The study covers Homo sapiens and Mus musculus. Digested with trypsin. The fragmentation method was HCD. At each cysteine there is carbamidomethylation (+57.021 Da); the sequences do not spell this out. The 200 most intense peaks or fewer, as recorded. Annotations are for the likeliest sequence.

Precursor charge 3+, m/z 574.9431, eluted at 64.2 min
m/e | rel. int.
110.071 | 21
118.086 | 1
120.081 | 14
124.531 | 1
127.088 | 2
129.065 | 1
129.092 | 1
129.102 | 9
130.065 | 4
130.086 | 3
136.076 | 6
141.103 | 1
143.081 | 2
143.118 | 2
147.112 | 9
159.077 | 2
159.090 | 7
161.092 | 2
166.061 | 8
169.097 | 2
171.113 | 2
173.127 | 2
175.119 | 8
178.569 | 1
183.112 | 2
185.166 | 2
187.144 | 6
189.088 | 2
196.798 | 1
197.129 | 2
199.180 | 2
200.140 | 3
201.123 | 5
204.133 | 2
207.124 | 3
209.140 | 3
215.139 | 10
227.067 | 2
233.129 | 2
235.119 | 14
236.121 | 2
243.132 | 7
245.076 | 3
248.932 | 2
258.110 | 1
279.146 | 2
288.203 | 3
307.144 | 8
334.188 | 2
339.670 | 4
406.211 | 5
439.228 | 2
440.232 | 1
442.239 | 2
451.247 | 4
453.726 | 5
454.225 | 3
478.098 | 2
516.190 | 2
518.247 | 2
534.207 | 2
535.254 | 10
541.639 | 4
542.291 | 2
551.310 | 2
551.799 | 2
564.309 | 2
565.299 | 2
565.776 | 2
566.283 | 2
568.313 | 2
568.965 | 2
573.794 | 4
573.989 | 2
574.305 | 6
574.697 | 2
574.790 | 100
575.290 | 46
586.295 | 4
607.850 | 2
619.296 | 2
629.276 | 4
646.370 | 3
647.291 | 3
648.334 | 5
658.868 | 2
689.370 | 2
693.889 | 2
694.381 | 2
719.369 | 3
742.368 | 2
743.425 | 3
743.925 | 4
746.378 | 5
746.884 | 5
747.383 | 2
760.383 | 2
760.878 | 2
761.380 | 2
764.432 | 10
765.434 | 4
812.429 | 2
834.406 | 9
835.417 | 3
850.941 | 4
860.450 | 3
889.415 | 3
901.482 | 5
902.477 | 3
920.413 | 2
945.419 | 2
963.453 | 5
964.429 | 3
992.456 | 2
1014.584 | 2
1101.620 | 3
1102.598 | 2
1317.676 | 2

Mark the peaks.
y(1) +K = 147.112 | y(2) +C = 307.144 | y(3) +V = 406.211 | y(4) +E = 535.254 | y(5) +I = 648.334 | y(6) +A = 719.369 | y(7) +D = 834.406 | y(8) +E = 963.453 | b(2) +TS = 189.088 | b(5) +DET = 534.207 | b(6) +L = 647.291 | b(7) +L = 760.383 | b(8) +E = 889.415 | y(1)-H2O = 129.102 | y(1)-NH3 = 130.086 | y(8)-H2O = 945.419 | y(10)-H2O++ = 586.295 | b(5)-H2O = 516.190 | b(6)-H2O = 629.276 | b(7)-H2O = 742.368 | a(2) = 161.092 | a(6) = 619.296 | y(7) 13C = 835.417

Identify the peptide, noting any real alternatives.
TSDETLLEDAIEVCK
Match probability: 0.99